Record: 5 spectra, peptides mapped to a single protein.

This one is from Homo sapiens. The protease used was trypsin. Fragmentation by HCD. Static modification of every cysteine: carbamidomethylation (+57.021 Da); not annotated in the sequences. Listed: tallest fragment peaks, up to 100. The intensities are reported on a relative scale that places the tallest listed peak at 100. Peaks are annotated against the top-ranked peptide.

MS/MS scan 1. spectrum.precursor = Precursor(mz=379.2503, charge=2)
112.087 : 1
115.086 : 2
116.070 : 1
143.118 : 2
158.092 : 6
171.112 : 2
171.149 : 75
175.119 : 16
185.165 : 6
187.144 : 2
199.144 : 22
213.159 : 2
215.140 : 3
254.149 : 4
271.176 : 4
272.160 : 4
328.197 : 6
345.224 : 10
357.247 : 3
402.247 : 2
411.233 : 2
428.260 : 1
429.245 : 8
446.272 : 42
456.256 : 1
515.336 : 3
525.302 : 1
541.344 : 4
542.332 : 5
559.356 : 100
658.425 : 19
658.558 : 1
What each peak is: y_1 +R (175.119) | y_3 +GL (345.224) | y_4 +T (446.272) | y_5 +I (559.356) | y_6 +V (658.425) | b_2 +VV (199.144) | y_1-NH3 (158.092) | y_2-NH3 (271.176) | y_3-NH3 (328.197) | y_4-H2O (428.260) | y_4-NH3 (429.245) | y_5-H2O (541.344) | y_5-NH3 (542.332) | a_2 (171.149) | internal GL-CO (143.118) | internal GL (171.112) | internal VI-CO (185.165) | internal IT-CO (187.144) | internal VI (213.159) | internal IT (215.140) | internal ITG-H2O (254.149) | internal ITG (272.160) | imm. R-NH3 (112.087)
First choice: VVITGLR (99%)

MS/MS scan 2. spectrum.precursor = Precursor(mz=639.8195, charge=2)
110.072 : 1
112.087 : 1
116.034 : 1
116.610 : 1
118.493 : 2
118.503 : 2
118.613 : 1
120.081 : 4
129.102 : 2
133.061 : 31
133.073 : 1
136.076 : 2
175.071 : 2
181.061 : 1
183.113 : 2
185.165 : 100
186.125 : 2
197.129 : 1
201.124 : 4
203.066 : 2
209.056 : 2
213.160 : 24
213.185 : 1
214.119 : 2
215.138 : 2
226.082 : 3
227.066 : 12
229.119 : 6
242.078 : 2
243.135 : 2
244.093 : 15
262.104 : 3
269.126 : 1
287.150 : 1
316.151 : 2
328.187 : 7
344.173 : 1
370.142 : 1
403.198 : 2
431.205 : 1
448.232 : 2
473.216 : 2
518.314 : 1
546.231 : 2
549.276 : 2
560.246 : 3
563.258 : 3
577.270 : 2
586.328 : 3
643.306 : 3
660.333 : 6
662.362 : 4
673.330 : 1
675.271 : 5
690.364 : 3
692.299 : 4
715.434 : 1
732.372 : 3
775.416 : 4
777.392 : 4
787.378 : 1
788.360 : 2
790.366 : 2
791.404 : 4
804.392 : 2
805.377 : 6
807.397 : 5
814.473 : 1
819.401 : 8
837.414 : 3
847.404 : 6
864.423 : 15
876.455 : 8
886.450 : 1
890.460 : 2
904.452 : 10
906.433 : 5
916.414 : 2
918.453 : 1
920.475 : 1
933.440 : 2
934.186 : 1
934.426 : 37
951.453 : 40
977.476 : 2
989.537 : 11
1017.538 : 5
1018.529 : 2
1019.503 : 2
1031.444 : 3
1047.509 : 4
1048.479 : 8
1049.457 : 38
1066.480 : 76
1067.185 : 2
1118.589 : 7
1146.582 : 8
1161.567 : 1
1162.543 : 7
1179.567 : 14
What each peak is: y_1 +N (133.061) | y_2 +E (262.104) | y_5 +REI (660.333) | y_6 +F (807.397) | y_7 +G (864.423) | y_8 +S (951.453) | y_9 +D (1066.480) | y_10 +L (1179.567) | b_2 +VL (213.160) | b_3 +D (328.187) | b_7 (775.416) | b_8 +E (904.452) | b_9 +I (1017.538) | b_10 +E (1146.582) | y_1-NH3 (116.034) | y_2-H2O (244.093) | y_5-NH3 (643.306) | y_7-NH3 (847.404) | y_8-H2O (933.440) | y_8-NH3 (934.426) | y_9-H2O (1048.479) | y_9-NH3 (1049.457) | y_10-H2O (1161.567) | y_10-NH3 (1162.543) | b_8-H2O (886.450) | a_2 (185.165) | a_8 (876.455) | a_9 (989.537) | a_10 (1118.589) | internal DS-CO (175.071) | internal LD-CO (201.124) | internal DS (203.066) | internal EI-CO (215.138) | internal LD (229.119) | internal EI (243.135) | internal LDS (316.151) | internal SGFR (448.232) | imm. R-NH3 (112.087) | imm. F (120.081)
First choice: VLDSGFREIEN (99%)

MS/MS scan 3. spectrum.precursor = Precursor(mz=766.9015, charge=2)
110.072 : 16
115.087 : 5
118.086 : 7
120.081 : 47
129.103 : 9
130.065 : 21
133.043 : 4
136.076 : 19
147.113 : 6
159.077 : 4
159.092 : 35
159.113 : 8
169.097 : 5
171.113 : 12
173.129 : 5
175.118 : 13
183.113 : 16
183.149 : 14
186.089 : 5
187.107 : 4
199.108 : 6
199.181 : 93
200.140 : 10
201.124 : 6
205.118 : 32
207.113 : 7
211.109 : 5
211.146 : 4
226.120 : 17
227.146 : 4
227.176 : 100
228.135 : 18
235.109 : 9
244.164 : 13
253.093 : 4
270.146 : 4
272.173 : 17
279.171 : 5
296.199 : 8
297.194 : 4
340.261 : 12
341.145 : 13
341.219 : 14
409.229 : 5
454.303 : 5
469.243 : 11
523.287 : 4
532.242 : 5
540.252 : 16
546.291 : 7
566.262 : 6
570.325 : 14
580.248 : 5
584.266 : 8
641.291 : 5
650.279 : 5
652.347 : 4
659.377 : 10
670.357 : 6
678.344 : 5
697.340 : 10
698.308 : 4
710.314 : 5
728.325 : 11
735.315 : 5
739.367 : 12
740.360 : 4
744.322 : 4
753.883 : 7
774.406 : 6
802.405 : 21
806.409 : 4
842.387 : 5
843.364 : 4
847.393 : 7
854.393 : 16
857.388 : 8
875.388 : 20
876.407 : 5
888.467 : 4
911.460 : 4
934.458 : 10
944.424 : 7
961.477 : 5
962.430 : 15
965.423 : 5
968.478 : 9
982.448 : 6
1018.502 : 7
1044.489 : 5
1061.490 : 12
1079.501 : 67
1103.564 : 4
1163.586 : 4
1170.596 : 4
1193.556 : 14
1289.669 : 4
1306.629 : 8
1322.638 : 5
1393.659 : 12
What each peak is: y_1 +V (118.086) | y_2 +S (205.118) | y_7 (739.367) | y_8 +D (854.393) | y_9 +Q (982.448) | y_10 +P (1079.501) | y_10(2+) (540.252) | y_12 +LN (1306.629) | b_2 +IL (227.176) | b_3 +L (340.261) | b_4 +N (454.303) | y_2-H2O (187.107) | y_9-NH3 (965.423) | y_10-H2O (1061.490) | a_2 (199.181) | internal LN-CO (200.140) | internal SF-CO (207.113) | internal PQ (226.120) | internal LN (228.135) | internal SF (235.109) | internal PQD (341.145) | internal LLN (341.219) | internal PQDK (469.243) | internal PQDKD (584.266) | internal PQDKDG (641.291) | imm. F (120.081)
First choice: ILLNPQDKDGSFSV (99%)

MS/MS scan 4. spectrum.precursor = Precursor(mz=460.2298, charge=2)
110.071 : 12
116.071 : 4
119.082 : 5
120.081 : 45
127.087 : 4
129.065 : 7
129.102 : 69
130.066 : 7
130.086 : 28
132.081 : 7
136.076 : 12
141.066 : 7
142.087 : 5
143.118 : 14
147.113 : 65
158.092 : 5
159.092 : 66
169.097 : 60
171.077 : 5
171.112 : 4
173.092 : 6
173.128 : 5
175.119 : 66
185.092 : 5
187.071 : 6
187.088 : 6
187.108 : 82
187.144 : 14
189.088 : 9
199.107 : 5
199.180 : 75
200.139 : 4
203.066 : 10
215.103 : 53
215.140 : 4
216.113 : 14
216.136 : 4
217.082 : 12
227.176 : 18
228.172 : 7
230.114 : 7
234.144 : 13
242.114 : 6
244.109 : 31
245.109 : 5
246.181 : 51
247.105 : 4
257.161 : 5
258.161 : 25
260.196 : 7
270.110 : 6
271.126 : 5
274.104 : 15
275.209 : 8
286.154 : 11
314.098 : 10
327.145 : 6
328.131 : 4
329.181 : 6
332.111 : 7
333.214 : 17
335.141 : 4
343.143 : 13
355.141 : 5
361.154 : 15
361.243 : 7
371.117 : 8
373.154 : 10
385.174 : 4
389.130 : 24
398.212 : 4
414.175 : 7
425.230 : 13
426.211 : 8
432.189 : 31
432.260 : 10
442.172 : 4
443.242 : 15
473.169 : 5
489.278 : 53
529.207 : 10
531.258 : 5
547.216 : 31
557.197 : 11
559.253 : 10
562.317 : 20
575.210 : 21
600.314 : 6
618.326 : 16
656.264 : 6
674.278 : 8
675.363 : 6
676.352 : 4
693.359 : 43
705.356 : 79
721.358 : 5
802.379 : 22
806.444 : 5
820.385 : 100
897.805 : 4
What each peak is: y_1 +K (147.113) | y_2 +V (246.181) | y_3 +W (432.260) | y_4 +G (489.278) | y_5 +E (618.326) | y_6 +S (705.356) | y_7 +D (820.385) | b_2 +VD (215.103) | b_6 (674.278) | y_1-H2O (129.102) | y_1-NH3 (130.086) | y_2-H2O (228.172) | y_5-H2O (600.314) | y_7-H2O (802.379) | b_6-H2O (656.264) | a_2 (187.108) | internal SEG (274.104) | internal DSE-H2O (314.098) | internal DSE (332.111) | internal EGW-H2O (355.141) | internal EGW (373.154) | internal DSEG (389.130) | imm. W (159.092)
First choice: VDSEGWVK (99%)

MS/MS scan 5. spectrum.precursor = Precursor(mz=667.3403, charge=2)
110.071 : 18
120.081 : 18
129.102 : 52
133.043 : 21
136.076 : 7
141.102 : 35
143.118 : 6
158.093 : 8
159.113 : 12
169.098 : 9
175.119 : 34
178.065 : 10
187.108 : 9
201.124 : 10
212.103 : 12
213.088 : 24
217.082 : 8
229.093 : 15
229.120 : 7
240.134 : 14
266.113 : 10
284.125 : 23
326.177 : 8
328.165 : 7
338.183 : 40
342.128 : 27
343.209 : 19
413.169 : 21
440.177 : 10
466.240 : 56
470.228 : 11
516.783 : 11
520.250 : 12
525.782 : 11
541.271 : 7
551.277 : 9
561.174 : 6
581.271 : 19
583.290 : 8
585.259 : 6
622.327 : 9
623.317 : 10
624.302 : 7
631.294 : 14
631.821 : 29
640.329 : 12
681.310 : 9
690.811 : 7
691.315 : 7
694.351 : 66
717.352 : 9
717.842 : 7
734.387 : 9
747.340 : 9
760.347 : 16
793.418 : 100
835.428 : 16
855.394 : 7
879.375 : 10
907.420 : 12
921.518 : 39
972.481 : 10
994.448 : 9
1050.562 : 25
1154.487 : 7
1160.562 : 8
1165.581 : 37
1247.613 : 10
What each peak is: y_1 +R (175.119) | y_4 +SGF (466.240) | y_5 +D (581.271) | y_6 +L (694.351) | y_7 +V (793.418) | y_8 +K (921.518) | y_9 +E (1050.562) | y_9(2+) (525.782) | y_10 +D (1165.581) | y_10(2+) (583.290) | y_11(2+) +P (631.821) | b_2 +AP (169.098) | b_3 +D (284.125) | b_4 +E (413.169) | b_5 +K (541.271) | b_6 +V (640.329) | y_1-NH3 (158.093) | y_9-H2O(2+) (516.783) | y_11-NH3(2+) (623.317) | b_3-H2O (266.113) | b_6-H2O (622.327) | a_2 (141.102) | internal LD-CO (201.124) | internal PD (213.088) | internal LD (229.120) | internal PDE (342.128) | internal PDEK (470.228) | imm. F (120.081)
First choice: APDEKVLDSGFR (99%)

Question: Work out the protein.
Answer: Polymeric immunoglobulin receptor (PIGR, P01833).

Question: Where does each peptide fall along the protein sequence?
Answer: ILLNPQDKDGSFSV (297-310), VVITGLR (310-316), VDSEGWVK (399-406), APDEKVLDSGFR (581-592), VLDSGFREIEN (586-596).

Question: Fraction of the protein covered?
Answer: 6% coverage, from 44 of 764 residues.